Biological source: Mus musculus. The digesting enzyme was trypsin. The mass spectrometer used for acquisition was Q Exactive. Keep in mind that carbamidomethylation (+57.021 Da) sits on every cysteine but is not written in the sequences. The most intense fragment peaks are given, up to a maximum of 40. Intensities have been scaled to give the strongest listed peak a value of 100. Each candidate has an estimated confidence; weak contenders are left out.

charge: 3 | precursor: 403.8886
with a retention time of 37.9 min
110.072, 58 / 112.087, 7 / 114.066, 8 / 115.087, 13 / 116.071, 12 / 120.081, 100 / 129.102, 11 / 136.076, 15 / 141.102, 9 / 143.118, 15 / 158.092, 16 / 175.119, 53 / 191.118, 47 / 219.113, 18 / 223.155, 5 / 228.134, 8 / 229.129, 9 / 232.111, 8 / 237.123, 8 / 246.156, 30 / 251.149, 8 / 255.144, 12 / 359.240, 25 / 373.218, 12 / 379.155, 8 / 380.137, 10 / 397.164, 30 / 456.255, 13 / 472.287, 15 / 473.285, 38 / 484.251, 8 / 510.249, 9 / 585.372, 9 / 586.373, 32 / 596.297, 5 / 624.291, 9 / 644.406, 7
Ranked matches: {"CVHLNLNLAR": 0.99}
Modifications: only the fixed ones
Molecular formula: C51H88N18O14S
Precursor error: -0.7 ppm
Explained intensity: 48%
Neutral mass: 1208.644 Da
Cleavage: one end was not made by the enzyme
Order not shown by the fragments: C1-H3
Fragment matches: 110.072 = immonium H | 112.087 = immonium R-NH3 | 158.092 = y1-NH3 | 175.119 = y1 | 223.155 = HL-CO internal | 228.134 = LN internal | 229.129 = y2-NH3 | 232.111 = a2 | 246.156 = y2 | 251.149 = HL internal | 359.240 = y3 | 379.155 = b3-H2O | 397.164 = b3 | 456.255 = y4-NH3 | 473.285 = y4 | 510.249 = b4 | 596.297 = a5 | 624.291 = b5